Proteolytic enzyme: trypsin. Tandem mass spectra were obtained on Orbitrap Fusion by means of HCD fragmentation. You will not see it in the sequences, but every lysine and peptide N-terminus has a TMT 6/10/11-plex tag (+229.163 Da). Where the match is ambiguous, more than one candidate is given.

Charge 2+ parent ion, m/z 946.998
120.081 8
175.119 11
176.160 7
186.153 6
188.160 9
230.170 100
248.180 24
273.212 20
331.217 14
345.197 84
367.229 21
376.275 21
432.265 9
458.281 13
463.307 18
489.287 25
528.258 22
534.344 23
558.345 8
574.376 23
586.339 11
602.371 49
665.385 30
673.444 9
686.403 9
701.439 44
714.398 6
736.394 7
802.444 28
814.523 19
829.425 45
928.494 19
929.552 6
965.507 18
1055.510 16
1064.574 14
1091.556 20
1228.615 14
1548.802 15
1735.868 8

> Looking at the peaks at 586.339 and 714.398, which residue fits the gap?
A difference of 128.059 is observed; it matches glutamine (Q), residue mass 128.059.

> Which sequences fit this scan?
DLQQDVYHMASK
Est. probability: 99%
Alternative assignments: none in contention

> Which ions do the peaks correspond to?
cleaved tag (230.170), b1 (345.197), y1 (376.275), b2 (458.281), y2 (463.307), y3 (534.344), a3 (558.345), b3 (586.339), y4 (665.385), a4 (686.403), b4 (714.398), y5 (802.444), b5 (829.425), b6 (928.494), y6 (965.507), y7 (1064.574), b7 (1091.556), b8 (1228.615), y11 (1548.802)

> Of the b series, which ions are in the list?
b1, b2, b3, b4, b5, b6, b7 and b8.

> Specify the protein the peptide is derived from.
ATP-dependent 6-phosphofructokinase (Pfk, P52034), residues 613 to 624; the same sequence is also encoded elsewhere (other genes: 2).

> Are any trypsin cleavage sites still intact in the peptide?
Missed sites: 0.